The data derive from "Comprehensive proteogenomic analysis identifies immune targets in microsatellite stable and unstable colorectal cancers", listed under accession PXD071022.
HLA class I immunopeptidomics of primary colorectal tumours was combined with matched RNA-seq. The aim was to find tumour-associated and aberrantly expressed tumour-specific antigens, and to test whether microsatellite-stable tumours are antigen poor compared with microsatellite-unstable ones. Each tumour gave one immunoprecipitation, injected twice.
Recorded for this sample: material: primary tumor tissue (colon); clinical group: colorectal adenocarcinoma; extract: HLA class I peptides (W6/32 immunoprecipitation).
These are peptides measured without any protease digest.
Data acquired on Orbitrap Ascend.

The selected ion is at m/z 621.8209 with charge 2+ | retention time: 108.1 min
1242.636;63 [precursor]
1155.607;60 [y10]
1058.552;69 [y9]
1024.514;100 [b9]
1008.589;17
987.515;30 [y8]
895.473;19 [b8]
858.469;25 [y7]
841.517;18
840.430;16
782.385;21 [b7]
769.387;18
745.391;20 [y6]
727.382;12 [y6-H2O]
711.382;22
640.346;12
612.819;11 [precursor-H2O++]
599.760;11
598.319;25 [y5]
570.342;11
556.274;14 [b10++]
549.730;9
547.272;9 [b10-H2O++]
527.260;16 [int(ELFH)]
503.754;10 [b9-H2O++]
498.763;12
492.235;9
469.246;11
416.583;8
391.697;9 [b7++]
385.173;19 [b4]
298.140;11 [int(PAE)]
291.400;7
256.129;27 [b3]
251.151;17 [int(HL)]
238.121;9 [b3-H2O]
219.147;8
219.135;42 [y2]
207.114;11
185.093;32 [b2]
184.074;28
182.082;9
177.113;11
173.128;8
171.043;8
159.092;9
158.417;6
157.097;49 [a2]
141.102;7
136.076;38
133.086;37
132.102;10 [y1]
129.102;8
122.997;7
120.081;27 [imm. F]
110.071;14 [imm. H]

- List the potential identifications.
  SPAELFHLESL 99%

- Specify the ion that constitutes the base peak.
  The peak at m/z 1024.514 belongs to b9, i.e. the first 9 residues (SPAELFHLE), charge 1+.